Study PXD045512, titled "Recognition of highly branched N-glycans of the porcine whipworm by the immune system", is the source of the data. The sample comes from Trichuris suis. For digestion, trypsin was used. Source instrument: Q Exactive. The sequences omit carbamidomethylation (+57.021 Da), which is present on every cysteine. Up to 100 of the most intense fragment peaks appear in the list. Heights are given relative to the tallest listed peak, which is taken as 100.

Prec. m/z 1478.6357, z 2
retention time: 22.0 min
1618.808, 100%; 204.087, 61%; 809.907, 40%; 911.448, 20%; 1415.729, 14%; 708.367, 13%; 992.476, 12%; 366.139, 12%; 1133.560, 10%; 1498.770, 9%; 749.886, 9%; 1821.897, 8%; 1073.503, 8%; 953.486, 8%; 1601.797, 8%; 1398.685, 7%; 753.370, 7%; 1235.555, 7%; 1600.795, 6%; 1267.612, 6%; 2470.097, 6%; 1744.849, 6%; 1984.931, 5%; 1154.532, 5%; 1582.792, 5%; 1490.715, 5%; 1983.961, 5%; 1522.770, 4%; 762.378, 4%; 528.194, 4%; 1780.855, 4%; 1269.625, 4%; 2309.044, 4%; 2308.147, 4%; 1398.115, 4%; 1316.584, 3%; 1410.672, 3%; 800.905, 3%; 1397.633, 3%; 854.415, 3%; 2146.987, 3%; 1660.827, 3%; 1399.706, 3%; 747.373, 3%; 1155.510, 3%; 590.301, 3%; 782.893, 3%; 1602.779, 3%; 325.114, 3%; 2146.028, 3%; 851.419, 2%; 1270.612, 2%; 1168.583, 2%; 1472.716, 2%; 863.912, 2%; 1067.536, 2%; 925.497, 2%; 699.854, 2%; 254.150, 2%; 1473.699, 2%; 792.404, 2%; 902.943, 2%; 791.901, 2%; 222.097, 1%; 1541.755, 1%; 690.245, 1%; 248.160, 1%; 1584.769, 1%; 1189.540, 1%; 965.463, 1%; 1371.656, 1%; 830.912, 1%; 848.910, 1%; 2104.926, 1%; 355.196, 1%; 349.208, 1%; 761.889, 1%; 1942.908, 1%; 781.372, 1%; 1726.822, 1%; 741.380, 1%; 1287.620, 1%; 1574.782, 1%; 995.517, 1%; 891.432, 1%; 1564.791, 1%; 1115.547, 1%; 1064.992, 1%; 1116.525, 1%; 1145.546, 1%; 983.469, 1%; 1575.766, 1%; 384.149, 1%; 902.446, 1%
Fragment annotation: y2 (248.160) | y3 (349.208) | y8 (925.497) | b5 (590.301) | b6 (753.370) | b7 (854.415) | b8 (953.486) | b9 (1067.536) | b10 (1168.583) | b11 (1269.625) | ox HexNAc (204.087) | ox HexHexNAc (366.139) | ox Hex2HexNAc (528.194) | Y0 2+ (708.367) | Y1 2+ (809.907) | Y2 2+ (911.448) | Y3 2+ (992.476) | Y4 2+ (1073.503) | Y5 2+ (1154.532) | Y0 (1415.729) | Y1 (1618.808) | Y2 (1821.897) | Y3 (1983.961) | Y4 (2146.028)
Peptide: RGYNVYTVN(+1540.53)TTK, 0.90
PTMs: an N-glycan of composition HexNAc2Hex7 on N9 | Formula: C120H194N20O65 | Calculated mass: 2955.2490 Da | Error: +2.7 ppm | Bonds covered: 8 of 11 | Order taken from the database: R1-N4